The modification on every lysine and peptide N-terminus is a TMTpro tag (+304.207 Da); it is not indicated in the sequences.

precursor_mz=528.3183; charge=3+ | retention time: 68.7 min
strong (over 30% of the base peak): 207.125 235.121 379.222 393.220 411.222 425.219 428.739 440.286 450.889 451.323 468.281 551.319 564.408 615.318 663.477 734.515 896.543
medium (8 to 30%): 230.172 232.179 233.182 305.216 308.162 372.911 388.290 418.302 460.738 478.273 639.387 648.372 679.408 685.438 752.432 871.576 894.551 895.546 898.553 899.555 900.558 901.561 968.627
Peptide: YM(ox)PHAVLK
Certainty: 0.99
Formula: C61[13C]14H121N13[15N]4O17S; Error: +8.4 ppm; Cleavages seen: 7 of 7; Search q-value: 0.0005; Source protein: Pre-mRNA-processing-splicing factor 8 (Prpf8, Q99PV0); Position in protein: 94-101; Residues whose order the peaks leave open: none
Annotated peaks: 451.323: y1, 564.408: y2, 663.477: y3, 734.515: y4, 871.576: y5, 968.627: y6, 468.281: b1, 615.318: b2, 425.219: b4^2+, 460.738: b5^2+, 551.319: b2-CH4SO, 648.372: b3-CH4SO, 440.286: a1, 207.125: internal PH-CO, 235.121: internal PH, 305.216: intact tag

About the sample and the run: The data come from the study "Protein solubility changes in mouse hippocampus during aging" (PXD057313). The sample was sourced from Mus musculus. Sample details: run type: fraction series; material: hippocampus; fraction: 20. Digestion enzyme: trypsin. Which instrument and fragmentation? Orbitrap Exploris 480 and HCD.